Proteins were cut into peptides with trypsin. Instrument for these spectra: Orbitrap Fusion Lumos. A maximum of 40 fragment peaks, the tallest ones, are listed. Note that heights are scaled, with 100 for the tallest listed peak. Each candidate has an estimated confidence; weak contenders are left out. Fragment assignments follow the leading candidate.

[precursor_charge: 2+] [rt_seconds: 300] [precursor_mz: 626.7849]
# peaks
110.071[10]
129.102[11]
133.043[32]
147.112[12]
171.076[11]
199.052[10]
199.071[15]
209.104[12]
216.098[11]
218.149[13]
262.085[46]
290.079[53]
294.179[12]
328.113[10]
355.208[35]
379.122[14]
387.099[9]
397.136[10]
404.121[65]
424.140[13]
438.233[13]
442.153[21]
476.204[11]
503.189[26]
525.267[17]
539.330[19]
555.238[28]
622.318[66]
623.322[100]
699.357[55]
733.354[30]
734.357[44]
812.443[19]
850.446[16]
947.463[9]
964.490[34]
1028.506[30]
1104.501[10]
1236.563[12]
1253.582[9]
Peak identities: 147.112 y1 +K, 294.179 y2 +F, 438.233 y4 +GS, 525.267 y5 +S, 622.318 y6 +P, 290.079 b2 +C(+57.02)E, 404.121 b3 +N, 503.189 b4 +V, 129.102 y1-H2O, 733.354 y7-NH3, 387.099 b3-NH3, 133.043 a1, 262.085 a2
Sequence: C(+57.02)ENVQPSGSFK
How sure: 0.99
Next best: none close
PTMs: carbamidomethylation on C1; Precursor error: -0.1 ppm; Explained intensity: 40%; Bonds covered: 8 of 10; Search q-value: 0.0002